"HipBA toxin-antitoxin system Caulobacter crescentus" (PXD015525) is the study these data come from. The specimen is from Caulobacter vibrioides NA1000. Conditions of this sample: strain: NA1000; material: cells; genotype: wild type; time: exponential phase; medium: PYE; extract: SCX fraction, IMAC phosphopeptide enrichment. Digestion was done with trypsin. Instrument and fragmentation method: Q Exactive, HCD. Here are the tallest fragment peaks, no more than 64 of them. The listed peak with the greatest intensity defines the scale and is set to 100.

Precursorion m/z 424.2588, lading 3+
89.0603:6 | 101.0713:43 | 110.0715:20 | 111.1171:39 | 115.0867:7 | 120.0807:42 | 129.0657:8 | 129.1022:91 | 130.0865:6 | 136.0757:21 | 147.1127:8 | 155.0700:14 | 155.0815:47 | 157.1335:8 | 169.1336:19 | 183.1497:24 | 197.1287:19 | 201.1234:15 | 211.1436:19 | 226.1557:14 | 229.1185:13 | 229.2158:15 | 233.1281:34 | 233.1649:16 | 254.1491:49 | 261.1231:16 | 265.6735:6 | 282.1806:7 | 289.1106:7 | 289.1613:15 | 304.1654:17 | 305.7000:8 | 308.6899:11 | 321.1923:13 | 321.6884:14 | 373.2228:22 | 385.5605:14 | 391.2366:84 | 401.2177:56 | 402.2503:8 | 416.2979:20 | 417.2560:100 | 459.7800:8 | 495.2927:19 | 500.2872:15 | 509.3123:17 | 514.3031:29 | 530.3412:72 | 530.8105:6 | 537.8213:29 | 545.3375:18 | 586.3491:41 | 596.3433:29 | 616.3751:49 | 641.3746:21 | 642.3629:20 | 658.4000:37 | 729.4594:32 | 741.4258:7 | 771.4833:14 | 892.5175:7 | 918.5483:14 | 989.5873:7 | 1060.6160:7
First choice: VPGVFIQLGGRK
Match confidence: 99%
Other possibilities: none
PTMs: none; Chemical formula: C59H99N17O14; Monoisotopic mass: 1269.7557 Da; Mass error: -0.9 ppm; Share of listed intensity explained: 59%; Bond coverage: 9 of 11; Neutral mass: 1269.755 Da; Order taken from the database: G9-R11
Fragment matches: imm. Q at 101.0713 | imm. F at 120.0807 | y1-H2O at 129.1022 | y1-NH3 at 130.0865 | y1 at 147.1127 | a2 at 169.1336 | b2 at 197.1287 | a3 at 226.1557 | b3 at 254.1491 | y5^2 at 265.6735 | internal-GVF at 304.1654 | y6-NH3^2 at 321.1923 | y11^3 at 391.2366 | internal-PGVF at 401.2177 | y4 at 417.2560 | y8^2 at 459.7800 | b5 at 500.2872 | y9^2 at 509.3123 | internal-PGVFI at 514.3031 | y5 at 530.3412 | y10^2 at 537.8213 | y11^2 at 586.3491 | y6-NH3 at 641.3746 | internal-PGVFIQ at 642.3629 | y6 at 658.4000 | b7 at 741.4258 | y7 at 771.4833 | y8 at 918.5483